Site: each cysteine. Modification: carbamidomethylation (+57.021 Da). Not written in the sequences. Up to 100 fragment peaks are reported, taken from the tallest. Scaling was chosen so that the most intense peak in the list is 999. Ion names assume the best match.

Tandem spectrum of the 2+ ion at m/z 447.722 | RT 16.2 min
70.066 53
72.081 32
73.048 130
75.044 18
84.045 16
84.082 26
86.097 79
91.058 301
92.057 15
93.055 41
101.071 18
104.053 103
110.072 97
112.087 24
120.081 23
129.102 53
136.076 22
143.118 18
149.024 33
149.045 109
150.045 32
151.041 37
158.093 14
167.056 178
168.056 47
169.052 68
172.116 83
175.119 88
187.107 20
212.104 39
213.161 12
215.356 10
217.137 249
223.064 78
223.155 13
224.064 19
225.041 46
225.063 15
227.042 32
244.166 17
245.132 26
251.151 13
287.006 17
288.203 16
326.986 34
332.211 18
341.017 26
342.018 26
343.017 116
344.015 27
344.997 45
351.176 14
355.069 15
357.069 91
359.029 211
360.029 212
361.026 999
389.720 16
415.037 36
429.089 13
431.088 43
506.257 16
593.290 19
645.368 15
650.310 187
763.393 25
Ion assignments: 175.12 y1 | 506.26 y4 | 593.29 y5 | 650.31 y6 | 763.39 y7 | 245.13 b2 | 158.09 y1-17 | 217.14 a2 | 84.05 immonium E-18 | 86.10 immonium L/I | 104.05 immonium M | 112.09 immonium R-17
Candidate sequences:
1) MLGSTTER (99%)
Modifications: none; Theoretical neutral mass: 893.4277 Da; Bonds covered: 5 of 7; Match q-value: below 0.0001; From protein: Helicase (FRAAL0248, Q0RU19); Neutral mass: 893.429 Da

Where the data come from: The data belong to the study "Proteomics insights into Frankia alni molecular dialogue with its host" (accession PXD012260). Source organism: Frankia alni ACN14a. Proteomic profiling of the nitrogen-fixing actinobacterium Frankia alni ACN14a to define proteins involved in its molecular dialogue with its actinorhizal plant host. Experimental condition: strain: ACN14a. The digesting enzyme was trypsin. Analysis was carried out on Q Exactive.